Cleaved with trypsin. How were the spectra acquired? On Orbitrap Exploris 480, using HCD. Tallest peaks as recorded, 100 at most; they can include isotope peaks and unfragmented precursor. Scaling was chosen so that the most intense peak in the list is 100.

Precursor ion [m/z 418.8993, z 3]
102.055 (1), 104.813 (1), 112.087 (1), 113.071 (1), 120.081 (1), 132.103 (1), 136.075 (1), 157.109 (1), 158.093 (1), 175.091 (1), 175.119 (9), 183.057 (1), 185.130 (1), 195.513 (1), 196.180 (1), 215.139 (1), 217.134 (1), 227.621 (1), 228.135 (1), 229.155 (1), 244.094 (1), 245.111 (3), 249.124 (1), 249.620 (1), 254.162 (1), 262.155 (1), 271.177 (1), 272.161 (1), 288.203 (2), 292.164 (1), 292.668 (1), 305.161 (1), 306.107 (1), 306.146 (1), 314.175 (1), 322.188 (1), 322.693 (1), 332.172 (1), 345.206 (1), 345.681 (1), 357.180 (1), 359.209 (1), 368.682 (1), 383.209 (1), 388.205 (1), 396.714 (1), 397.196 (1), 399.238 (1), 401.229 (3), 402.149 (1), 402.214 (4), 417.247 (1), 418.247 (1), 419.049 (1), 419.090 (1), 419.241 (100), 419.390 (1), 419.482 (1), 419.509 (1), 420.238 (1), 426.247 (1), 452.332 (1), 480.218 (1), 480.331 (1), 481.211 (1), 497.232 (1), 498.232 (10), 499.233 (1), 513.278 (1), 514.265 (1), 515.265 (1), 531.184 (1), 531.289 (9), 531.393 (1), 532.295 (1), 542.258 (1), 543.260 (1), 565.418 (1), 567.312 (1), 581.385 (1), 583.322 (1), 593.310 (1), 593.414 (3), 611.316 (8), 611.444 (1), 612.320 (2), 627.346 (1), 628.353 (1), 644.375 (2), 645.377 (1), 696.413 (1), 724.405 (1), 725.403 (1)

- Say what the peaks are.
  immonium E 102.06; immonium R-NH3 112.09; y1-H2O 157.11; y1-NH3 158.09; y1 175.12; int LN 228.14; int NE 244.09; b4 2+ 249.62; b2 254.16; y2-NH3 271.18; y2 288.20; y5-NH3 2+ 314.18; int LNE 357.18; b3 383.21; y3-H2O 399.24; y3 417.25; y3 isotope 418.25; b4-H2O 480.22; b4 498.23; b4 isotope 499.23; y4-H2O 513.28; y4-NH3 514.27; y4-NH3 isotope 515.27; y4 531.29; y4 isotope 532.30; a5 583.32; b5-H2O 593.31; b5 611.32; b5 isotope 612.32; y5-NH3 627.35; y5-NH3 isotope 628.35; y5 644.38; y5 isotope 645.38; b6 724.41; b6 isotope 725.40

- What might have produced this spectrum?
  RPEDILNEIR
Confidence in the match: 99%